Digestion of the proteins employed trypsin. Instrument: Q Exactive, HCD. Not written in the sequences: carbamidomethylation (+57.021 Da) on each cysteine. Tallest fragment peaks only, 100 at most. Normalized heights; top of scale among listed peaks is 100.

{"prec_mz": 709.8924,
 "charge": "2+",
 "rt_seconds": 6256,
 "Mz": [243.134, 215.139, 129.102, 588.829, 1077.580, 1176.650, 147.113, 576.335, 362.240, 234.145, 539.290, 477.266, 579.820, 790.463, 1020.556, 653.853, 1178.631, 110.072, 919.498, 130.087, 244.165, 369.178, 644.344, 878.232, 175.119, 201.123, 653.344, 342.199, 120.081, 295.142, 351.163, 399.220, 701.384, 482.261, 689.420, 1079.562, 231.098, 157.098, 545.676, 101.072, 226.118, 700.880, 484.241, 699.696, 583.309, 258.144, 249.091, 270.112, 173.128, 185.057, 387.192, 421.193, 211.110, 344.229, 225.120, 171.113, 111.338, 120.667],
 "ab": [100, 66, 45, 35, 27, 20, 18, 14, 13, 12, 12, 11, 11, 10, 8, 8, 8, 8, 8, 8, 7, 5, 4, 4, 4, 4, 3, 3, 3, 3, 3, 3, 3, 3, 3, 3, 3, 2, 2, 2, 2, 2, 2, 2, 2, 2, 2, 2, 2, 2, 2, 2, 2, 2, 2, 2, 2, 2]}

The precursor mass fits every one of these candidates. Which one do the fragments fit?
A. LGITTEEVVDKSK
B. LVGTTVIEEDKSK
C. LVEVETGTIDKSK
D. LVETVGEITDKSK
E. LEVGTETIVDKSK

Best fit: E
Matched b and y fragment ions: 7 for A, 5 for B, 8 for C, 8 for D and 17 for E.

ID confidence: 99%
Ions assigned:
ion	m/z
y1	147.113
y2	234.145
y3	362.240
y4	477.266
y5	576.335
y6	689.420
y7	790.463
y8	919.498
y9	1020.556
y10	1077.580
y10^2+	539.290
y11	1176.650
y11^2+	588.829
y12^2+	653.344
b2	243.134
b3	342.199
b4	399.220
y1-18	129.102
y1-17	130.087
y3-18	344.229
y11-18^2+	579.820
y12-18^2+	644.344
b2-18	225.120
b5-18	482.261
a2	215.139
p-18^2+	700.880
p-17^2+	701.384
int VG	157.098
int TE	231.098
int VGT	258.144